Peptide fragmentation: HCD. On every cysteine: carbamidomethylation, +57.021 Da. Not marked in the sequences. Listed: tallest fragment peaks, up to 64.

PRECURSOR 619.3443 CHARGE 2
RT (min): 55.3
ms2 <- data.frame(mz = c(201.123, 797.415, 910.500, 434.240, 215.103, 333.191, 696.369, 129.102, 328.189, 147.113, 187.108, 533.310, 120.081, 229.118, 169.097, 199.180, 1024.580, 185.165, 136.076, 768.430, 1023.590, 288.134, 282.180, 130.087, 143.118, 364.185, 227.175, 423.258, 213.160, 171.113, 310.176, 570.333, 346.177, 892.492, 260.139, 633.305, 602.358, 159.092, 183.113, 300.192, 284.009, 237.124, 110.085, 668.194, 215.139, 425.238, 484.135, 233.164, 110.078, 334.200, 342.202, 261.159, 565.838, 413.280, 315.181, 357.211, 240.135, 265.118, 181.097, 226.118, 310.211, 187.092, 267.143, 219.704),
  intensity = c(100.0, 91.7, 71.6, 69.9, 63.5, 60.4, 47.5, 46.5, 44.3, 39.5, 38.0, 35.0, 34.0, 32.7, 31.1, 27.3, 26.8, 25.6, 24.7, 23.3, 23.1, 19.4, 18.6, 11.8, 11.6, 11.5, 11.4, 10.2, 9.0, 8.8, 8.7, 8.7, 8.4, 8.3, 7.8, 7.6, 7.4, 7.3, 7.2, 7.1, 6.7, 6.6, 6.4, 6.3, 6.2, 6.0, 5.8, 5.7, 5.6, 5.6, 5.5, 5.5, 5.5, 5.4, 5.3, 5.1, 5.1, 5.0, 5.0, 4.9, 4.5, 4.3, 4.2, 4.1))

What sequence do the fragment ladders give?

Precursor neutral mass is 1236.674 Da (m/z 619.3443, charge state 2+).

y series, C-terminal end first, starting from the mass of water plus a proton (19.018):
y1 147.113: +128.095 = K
y2 333.191: +186.078 = W
y3 434.240: +101.049 = T
y4 533.310: +99.070 = V
y5 696.369: +163.059 = Y
y6 797.415: +101.046 = T
y7 910.500: +113.085 = L/I
y8 1023.590: +113.090 = L/I
Delta mass, final y ion to intact peptide (MH+): 214.09 = possibly D + V (order not shown)

From the N-terminus, the b series, with one proton (1.007) as its origin:
b2 215.103: +214.096 = possibly D + V (order not shown)
b3 328.189: +113.086 = L/I

The steps fix {214.096}LLTYVTWK, where a mass stands for residues that they leave open. Read L as L or I.

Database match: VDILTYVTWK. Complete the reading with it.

Gap 214.096 -> VD (214.095)
Its calculated mass is 1236.675 Da, and the precursor gives 1236.674.

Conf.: confident
Explained peaks:
129.10: y1-H2O
130.09: y1-NH3
136.08: imm(Y)
147.11: y1
159.09: imm(W)
183.11: internal VT-H2O
187.11: a2
199.18: internal IL-CO
201.12: internal VT
215.10: b2
215.14: internal LT
227.18: internal IL
229.12: internal DI
237.12: internal TY-CO
260.14: internal TW-CO
265.12: internal TY
288.13: internal TW
300.19: a3
310.18: b3-H2O
315.18: y2-H2O
328.19: b3
333.19: y2
342.20: internal DIL
346.18: internal TYV-H2O
364.19: internal TYV
423.26: b4-H2O
434.24: y3
533.31: y4
696.37: y5
797.42: y6
892.49: y7-H2O
910.50: y7
1023.59: y8